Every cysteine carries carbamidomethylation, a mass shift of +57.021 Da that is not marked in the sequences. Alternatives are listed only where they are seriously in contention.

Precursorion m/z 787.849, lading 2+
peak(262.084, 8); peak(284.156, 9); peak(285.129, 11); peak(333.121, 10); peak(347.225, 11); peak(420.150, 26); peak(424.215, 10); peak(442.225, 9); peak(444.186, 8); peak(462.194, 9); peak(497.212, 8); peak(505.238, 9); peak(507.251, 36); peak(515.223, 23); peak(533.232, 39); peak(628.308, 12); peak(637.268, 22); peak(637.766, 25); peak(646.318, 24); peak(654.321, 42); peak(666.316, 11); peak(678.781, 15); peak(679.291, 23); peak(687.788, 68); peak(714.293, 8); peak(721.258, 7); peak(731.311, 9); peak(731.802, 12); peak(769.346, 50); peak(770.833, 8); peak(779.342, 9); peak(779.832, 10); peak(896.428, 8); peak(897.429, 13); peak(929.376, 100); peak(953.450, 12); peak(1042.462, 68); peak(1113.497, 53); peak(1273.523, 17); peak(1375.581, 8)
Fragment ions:
ion	m/z
y7+	929.376
y8+	1042.462
y11++	687.788
y9+	1113.497
y6+	769.346
y5+	654.321
b5+	533.232
y4+	507.251
internal STCA	420.150
y10++ isotope	637.766
b6+	646.318
b5-H2O+	515.223
y10++	637.268
y10+	1273.523
y11-H2O++	678.781
b6-H2O+	628.308
y3+	347.225
internal TCA	333.121
a5+	505.238
precursor-NH3++	779.342
b3-H2O+	284.156
y12++	731.311
b4+	462.194
b4-H2O+	444.186
internal TC	262.084
Best match: LSTCALCDFCSLK
Assignment confidence: 0.99
Lower-ranked matches: none close
Mods: only the fixed ones | Bond coverage: 10 of 12 | Specificity: one end was not made by the enzyme | Residues the ladder does not order: S11-K13

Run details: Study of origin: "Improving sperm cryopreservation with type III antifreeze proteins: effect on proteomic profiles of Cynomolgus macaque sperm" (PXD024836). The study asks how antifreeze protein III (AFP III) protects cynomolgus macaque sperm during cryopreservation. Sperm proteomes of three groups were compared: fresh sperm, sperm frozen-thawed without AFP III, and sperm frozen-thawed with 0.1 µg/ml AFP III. Sample details: organism: Macaca fascicularis; material: sperm. The peptides result from digestion with trypsin. Note that the instrument was timsTOF Pro.